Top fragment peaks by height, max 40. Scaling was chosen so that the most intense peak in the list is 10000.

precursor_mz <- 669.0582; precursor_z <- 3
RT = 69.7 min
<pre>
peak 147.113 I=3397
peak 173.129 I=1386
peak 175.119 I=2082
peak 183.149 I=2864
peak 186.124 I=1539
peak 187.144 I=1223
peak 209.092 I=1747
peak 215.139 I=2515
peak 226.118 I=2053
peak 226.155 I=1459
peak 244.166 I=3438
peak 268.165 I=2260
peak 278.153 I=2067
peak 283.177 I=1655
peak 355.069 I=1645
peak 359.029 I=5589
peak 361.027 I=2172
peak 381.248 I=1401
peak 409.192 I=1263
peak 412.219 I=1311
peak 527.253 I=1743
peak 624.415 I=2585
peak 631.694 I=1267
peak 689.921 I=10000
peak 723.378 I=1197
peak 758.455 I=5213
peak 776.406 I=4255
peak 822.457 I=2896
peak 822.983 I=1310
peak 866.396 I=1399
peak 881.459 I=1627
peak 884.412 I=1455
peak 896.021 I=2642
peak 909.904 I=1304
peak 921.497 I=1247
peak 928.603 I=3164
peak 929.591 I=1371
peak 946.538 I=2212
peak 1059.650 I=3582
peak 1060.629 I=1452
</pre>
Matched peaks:
- y1, 175.119
- y12(2+), 689.921
- y13(2+), 758.455
- y15(2+), 896.021
- y16(2+), 946.538
- b2, 215.139
- a2, 187.144
Peptide call: ITFQHPGRVPLILNMIR, 90%
Mods: none
Explained intensity: 27%
Bonds covered: 5 of 16
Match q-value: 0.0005
Observed mass: 2004.153 Da
Order not fixed by the main ion series: F3-Q4, P6-I16

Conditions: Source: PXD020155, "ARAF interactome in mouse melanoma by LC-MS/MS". Taxon: Mus musculus. NP40 lysis; anti-ARAF immunoprecipitation with protein-A magnetic beads; on-bead trypsin/LysC digestion; C18 StageTip desalting; nanoLC on a 50 cm C18 column; Q Exactive HF-X, data-dependent top-20 HCD, label-free. Sample details: strain: NRAS-mutated mouse melanoma cells; material: cultured melanoma cells; medium: HAM F-12 with 10% fetal bovine serum; extract: anti-ARAF immunoprecipitation, on-bead tryptic digest. Cleaved with trypsin. Fragmentation: HCD; instrument: Q Exactive HF-X.